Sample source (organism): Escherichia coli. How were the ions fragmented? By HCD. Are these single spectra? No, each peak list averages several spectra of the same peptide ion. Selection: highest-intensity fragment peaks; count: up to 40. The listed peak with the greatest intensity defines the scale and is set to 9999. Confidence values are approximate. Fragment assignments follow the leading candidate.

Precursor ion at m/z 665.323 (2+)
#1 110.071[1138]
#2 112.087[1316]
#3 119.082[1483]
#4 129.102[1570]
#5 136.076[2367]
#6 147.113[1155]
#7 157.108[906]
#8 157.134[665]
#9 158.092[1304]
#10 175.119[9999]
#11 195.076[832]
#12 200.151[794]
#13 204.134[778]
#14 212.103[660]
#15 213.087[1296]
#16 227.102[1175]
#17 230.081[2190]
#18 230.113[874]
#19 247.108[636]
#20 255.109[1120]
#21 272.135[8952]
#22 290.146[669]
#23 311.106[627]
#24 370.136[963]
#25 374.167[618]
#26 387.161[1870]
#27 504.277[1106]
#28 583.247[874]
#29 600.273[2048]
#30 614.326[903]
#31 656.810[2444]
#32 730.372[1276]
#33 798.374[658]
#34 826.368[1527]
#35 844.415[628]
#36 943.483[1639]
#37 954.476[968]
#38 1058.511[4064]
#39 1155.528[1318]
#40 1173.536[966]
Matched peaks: 175.119 is y1 | 272.135 is b2 | 1058.511 is y9 | 656.810 is p-NH3++ | 600.273 is b5 | 387.161 is b3 | 943.483 is y8 | 826.368 is b7 | 1155.528 is b10 | 112.087 is imm R-NH3 | 158.092 is y1-NH3 | 730.372 is y6 | 227.102 is int. PE | 255.109 is b2-NH3 | 504.277 is y4 | 1173.536 is y10 | 370.136 is b3-NH3 | 157.108 is y1-H2O | 583.247 is b5-NH3 | 290.146 is y2 | 212.103 is int. NP | 798.374 is a7 | 844.415 is y7 | 374.167 is y3-NH3
Peptide: RN(+0.98)DVNPEITDR [99%]
Modifications: deamidation on N2 | Molecular formula: C53H88N18O22 | Calculated mass: 1328.6321 Da